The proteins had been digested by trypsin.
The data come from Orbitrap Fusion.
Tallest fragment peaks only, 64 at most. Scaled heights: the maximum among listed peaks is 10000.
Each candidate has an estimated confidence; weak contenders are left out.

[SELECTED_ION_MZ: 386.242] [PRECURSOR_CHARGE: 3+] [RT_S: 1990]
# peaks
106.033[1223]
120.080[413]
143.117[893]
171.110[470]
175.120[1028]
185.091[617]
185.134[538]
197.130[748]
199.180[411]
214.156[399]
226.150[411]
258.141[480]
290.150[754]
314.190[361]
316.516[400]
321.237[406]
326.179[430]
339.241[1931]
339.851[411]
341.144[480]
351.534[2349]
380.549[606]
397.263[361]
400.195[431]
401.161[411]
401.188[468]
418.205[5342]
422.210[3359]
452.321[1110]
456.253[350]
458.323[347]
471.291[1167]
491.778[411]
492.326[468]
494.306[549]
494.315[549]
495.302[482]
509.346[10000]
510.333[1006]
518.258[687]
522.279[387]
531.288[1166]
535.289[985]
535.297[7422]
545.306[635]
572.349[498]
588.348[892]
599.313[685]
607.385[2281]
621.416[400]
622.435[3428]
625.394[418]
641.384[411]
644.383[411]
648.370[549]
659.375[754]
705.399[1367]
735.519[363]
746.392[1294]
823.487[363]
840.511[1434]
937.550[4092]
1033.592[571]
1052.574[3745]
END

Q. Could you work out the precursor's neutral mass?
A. With 1.00728 as the proton mass, (m/z − 1.00728) × 3 = 1155.704 Da.

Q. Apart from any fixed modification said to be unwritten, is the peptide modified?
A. Yes. Modification entry: oxidation on M8.

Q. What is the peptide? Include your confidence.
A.
- KPIIGILM(+15.99)QK (secure, 99%)

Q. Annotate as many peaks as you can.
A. b(2) 226.150, y(2)-17 258.141, b(3) 339.241, y(3) 422.210, b(4) 452.321, y(4)-64 471.291, b(5)-17 492.326, b(5) 509.346, y(4)-17 518.258, y(4) 535.289, b(6) 622.435, y(5) 648.370, y(6) 705.399, b(7) 735.519

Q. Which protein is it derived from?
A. folate gamma-glutamyl hydrolase (GGH, H2QW82, Pan troglodytes), residues 33 to 42.

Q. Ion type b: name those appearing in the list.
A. b2, b3, b4, b5, b6 and b7.

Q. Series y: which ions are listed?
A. y3, y4, y5 and y6.